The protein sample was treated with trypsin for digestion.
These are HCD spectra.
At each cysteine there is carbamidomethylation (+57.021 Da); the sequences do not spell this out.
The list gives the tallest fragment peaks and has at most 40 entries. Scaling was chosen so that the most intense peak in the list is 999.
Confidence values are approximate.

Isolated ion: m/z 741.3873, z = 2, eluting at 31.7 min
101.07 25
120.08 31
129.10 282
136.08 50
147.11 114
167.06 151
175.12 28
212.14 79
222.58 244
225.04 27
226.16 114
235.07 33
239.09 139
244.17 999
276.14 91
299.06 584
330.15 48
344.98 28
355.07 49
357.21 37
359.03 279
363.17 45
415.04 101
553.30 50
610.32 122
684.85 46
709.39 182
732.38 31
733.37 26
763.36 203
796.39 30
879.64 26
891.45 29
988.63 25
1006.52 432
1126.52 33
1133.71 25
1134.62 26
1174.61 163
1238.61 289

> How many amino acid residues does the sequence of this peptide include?
14 amino acid residues.

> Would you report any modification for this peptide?
Yes, it has oxidation on M3.

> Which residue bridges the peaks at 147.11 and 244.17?
A difference of 97.06 is observed; it matches proline (P), residue mass 97.05.

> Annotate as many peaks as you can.
147.11 (y(1) +K) | 244.17 (y(2) +P) | 553.30 (y(5) +PPD) | 610.32 (y(6) +G) | 796.39 (y(8) +GE) | 1006.52 (y(10) +PL) | 1134.62 (y(11) +K) | 684.85 (y(13)++ +SM(ox)) | 1238.61 (b(12)) | 129.10 (y(1)-H2O) | 226.16 (y(2)-H2O) | 891.45 (y(9)-H2O) | 330.15 (b(3)-H2O) | 1174.61 (b(12)-CH4SO) | 709.39 (precursor-CH4SO++) | 732.38 (precursor-H2O++) | 235.07 (internal SM(ox)) | 276.14 (internal M(ox)K) | 363.17 (internal SM(ox)K)

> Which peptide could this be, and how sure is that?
{"LSM(ox)KPLGEGPPDPK": "confident, 99%"}

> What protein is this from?
Brefeldin A-inhibited guanine nucleotide-exchange protein 2 (ARFGEF2, Q9Y6D5), residues 384 to 397.

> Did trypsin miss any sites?
None were missed.

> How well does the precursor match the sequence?
Using the theoretical m/z of 741.3871, one obtains an error of +0.3 ppm.

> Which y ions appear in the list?
y1, y2, y5, y6, y8, y10, y11 and y13.